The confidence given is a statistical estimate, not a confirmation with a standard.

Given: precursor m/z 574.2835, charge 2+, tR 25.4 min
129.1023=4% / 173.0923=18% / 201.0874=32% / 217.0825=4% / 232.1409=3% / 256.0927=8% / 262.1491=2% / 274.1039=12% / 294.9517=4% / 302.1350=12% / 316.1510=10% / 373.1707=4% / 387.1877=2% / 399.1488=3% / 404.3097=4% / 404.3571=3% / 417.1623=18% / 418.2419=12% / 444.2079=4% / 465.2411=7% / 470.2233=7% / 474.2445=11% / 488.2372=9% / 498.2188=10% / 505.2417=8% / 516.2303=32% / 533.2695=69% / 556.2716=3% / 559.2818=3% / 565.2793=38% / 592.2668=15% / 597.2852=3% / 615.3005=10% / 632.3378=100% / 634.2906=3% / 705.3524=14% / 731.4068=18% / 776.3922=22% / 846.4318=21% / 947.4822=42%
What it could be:
#1 AETDVVN[Deamidated]SVGR [99%]
Calculated monoisotopic mass: 1146.5517 Da
Explained intensity: 80%
Protein: Ankyrin repeat and MYND domain-containing protein 2 (ANKMY2, Q8IV38)
Residues: 104-114
Species: Homo sapiens
Neutral mass: 1146.552 Da
Order not fixed by the main ion series: A1-E2, S8-V9, G10-R11
Annotated peaks: 232.14 = y2 | 418.24 = y4 | 533.27 = y5 | 632.34 = y6 | 731.41 = y7 | 846.43 = y8 | 947.48 = y9 | 474.24 = y9^2+ | 201.09 = b2 | 302.14 = b3 | 417.16 = b4 | 516.23 = b5 | 615.30 = b6 | 465.24 = y9-H2O^2+ | 399.15 = b4-H2O | 498.22 = b5-H2O | 597.29 = b6-H2O | 173.09 = a2 | 488.24 = a5 | 565.28 = precursor-H2O^2+ | 217.08 = int(TD) | 316.15 = int(TDV)

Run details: Sample source (organism): Homo sapiens. The fragments were produced by HCD.